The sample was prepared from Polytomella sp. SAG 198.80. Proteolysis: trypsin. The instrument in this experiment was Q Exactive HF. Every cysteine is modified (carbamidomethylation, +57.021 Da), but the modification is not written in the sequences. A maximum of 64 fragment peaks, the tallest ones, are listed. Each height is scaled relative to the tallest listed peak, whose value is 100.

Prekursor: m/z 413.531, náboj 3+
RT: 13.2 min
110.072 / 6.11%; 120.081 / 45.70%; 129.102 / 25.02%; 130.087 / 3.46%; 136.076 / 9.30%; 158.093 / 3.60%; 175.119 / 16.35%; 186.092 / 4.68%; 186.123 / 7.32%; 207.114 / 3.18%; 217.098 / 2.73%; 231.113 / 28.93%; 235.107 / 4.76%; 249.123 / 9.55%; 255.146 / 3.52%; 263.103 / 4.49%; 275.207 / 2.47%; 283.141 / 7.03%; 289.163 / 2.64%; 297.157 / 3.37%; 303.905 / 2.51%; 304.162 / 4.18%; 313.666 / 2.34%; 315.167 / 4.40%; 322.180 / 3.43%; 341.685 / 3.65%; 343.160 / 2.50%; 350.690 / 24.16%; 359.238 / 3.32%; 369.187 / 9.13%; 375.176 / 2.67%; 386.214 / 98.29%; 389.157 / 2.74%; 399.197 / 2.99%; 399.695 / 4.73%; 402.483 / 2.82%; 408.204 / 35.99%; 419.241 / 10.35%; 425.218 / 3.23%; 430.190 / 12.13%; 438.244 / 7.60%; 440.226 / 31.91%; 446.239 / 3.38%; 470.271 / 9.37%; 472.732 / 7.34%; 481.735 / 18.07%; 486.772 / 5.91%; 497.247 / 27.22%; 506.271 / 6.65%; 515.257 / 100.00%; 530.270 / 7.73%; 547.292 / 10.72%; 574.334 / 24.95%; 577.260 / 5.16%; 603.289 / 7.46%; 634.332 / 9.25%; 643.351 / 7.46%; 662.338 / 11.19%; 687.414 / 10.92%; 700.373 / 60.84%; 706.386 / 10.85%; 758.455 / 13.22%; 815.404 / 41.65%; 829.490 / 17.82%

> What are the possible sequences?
{"EFFDGKEPNR": 0.99}

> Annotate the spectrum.
y1	175.12
y2	289.16
y3	386.21
y4	515.26
y5	643.35
y5++	322.18
y6	700.37
y6++	350.69
y7	815.40
y7++	408.20
y8++	481.74
y1-NH3	158.09
y3-NH3	369.19
y4-H2O	497.25
y5-NH3++	313.67
y6-H2O++	341.69
y7-H2O++	399.20
y8-H2O++	472.73
a2	249.12
int. GK	186.12
int. FD-CO	235.11
int. FD	263.10
int. GKE-H2O	297.16
int. GKE	315.17
int. DGKE	430.19
imm F	120.08

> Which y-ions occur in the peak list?
y1, y2, y3, y4, y5, y6, y7 and y8.

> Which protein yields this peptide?
Uncharacterized protein (PPAR00522_LOCUS9605, A0A7S0UZ16, Polytomella parva), residues 376 to 385.

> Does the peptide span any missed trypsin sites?
1 found, after K6.